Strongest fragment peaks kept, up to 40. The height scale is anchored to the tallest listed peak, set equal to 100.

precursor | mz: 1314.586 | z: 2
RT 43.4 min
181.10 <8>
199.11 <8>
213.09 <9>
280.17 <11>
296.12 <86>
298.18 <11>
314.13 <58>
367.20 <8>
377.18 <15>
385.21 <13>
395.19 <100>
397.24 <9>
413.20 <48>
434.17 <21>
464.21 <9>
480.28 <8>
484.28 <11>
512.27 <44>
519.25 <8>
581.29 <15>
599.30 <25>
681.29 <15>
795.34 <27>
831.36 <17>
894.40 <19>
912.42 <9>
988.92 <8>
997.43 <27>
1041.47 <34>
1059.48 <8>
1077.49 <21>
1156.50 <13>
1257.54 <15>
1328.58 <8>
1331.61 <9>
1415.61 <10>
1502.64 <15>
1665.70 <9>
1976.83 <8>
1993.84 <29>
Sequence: GFNDISKWM(+15.99)W(+15.99)GAQYTSEDYAVK
ID confidence: less likely, 25%
Runners-up: GFNDISKW(+15.99)M(+15.99)WGAQYTSEDYAVK, less likely, 10%; none of these, more likely than not, 65%
The peaks do not settle the modification site.
Peak labels for the first candidate:
181.10 <8> [n/a]
199.11 <8> [n/a]
213.09 <9> [n/a]
280.17 <11> [n/a]
296.12 <86> [n/a]
298.18 <11> [n/a]
314.13 <58> [n/a]
367.20 <8> [n/a]
377.18 <15> [n/a]
385.21 <13> [n/a]
395.19 <100> [n/a]
397.24 <9> [n/a]
413.20 <48> [n/a]
434.17 <21> [b4+]
464.21 <9> [n/a]
480.28 <8> [y4+]
484.28 <11> [n/a]
512.27 <44> [n/a]
519.25 <8> [n/a]
581.29 <15> [n/a]
599.30 <25> [n/a]
681.29 <15> [n/a]
795.34 <27> [n/a]
831.36 <17> [n/a]
894.40 <19> [n/a]
912.42 <9> [y8+]
988.92 <8> [n/a]
997.43 <27> [n/a]
1041.47 <34> [y17++]
1059.48 <8> [n/a]
1077.49 <21> [n/a]
1156.50 <13> [n/a]
1257.54 <15> [n/a]
1328.58 <8> [n/a]
1331.61 <9> [y12+]
1415.61 <10> [n/a]
1502.64 <15> [n/a]
1665.70 <9> [n/a]
1976.83 <8> [n/a]
1993.84 <29> [n/a]

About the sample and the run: Sample: Prevotella intermedia ATCC 25611 = DSM 20706. Experimental condition: strain: ATCC 25611. The proteins were cleaved with trypsin. Instrument of acquisition: Orbitrap Fusion Lumos.